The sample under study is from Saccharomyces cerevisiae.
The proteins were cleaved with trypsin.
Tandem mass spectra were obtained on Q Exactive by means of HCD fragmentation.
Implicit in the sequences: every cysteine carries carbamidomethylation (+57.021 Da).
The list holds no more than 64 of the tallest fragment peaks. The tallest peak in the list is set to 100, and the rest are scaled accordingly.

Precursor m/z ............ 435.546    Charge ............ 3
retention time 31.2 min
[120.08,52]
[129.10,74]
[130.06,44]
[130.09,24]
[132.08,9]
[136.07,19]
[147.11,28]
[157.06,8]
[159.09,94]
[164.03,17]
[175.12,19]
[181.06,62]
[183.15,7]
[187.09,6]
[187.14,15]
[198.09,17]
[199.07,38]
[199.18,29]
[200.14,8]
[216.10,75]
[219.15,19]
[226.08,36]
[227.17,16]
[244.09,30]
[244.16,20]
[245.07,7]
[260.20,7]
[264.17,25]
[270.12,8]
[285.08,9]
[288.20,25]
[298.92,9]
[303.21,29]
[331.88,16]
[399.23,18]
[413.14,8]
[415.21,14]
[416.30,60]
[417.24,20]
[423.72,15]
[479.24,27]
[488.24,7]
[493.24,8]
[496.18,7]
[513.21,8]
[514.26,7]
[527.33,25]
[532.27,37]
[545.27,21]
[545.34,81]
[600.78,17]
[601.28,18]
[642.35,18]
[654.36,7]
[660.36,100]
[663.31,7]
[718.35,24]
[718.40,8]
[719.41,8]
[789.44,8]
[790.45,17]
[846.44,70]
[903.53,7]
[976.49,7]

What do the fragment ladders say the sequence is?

The neutral mass of the precursor (m/z 435.546, 3+) is 1303.616 Da.

Starting from water plus a proton (19.018), the y series reads from the C-terminus:
y1 147.11: +128.09 = K
y2 303.21: +156.10 = R
y3 416.30: +113.09 = L/I
y4 545.34: +129.04 = E
y5 660.36: +115.02 = D
y6 846.44: +186.08 = W
The last y ion falls 458.18 short of MH+, which corresponds to a gap that this step does not resolve

That gives [458.18 Da]WDELRK; these steps do not settle the rest. Leu and Ile weigh the same, so both are written L.

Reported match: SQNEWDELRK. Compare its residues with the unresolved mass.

- SQNE: calculated 458.176, observed 458.18
Whole peptide: calculated 1303.616 Da, measured 1303.616.

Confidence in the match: 0.99
Peak annotations:
- y1, 147.11
- y2, 303.21
- y3, 416.30
- y4, 545.34
- y5, 660.36
- y6, 846.44
- y6^2+, 423.72
- y7^2+, 488.24
- y8^2+, 545.27
- b2, 216.10
- y1-H2O, 129.10
- y1-NH3, 130.09
- y3-NH3^2+, 200.14
- y4-H2O, 527.33
- y4-H2O^2+, 264.17
- y5-H2O, 642.35
- y6-NH3^2+, 415.21
- y7-H2O^2+, 479.24
- y9-NH3^2+, 600.78
- b2-H2O, 198.09
- b2-NH3, 199.07
- internal NE-H2O, 226.08
- internal NE, 244.09
- internal DE, 245.07
- internal ELR, 399.23
- internal DELR, 514.26
- imm(W), 159.09
- y9-NH3^2+ isotope, 601.28